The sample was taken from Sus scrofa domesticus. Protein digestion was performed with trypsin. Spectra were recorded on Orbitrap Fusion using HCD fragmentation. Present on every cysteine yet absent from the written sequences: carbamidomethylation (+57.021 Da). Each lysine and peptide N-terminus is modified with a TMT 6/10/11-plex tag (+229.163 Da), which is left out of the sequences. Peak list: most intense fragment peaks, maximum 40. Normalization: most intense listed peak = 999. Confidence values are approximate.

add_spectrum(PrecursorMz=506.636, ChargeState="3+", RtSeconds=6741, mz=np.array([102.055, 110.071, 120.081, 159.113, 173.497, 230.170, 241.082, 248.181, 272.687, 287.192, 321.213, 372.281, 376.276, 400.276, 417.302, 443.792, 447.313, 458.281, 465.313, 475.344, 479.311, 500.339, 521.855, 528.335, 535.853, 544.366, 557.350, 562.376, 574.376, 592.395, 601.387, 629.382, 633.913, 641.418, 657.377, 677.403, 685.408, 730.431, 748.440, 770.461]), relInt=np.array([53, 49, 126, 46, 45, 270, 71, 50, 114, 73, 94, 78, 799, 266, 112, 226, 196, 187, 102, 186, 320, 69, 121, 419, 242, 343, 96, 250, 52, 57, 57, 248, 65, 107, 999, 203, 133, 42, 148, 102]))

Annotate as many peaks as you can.
y1 +K	376.276
y2 +V	475.344
y3 +S	562.376
y4 +D	677.403
y5 +A	748.440
b1 +G	287.192
b2 +L	400.276
b3 +Q	528.335
b4 +E	657.377
b5 +I	770.461
y3-H2O	544.366
y3-H2O++	272.687
y5-H2O	730.431
a2	372.281
a3	500.339
a4	629.382
immonium E	102.055
cleaved tag	230.170

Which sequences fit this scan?
GLQEIADSVK [0.99]

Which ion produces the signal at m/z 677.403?
Assignment for m/z 677.403: y4, i.e. the last 4 residues (DSVK), charge 1+.

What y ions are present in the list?
y1, y2, y3, y4 and y5.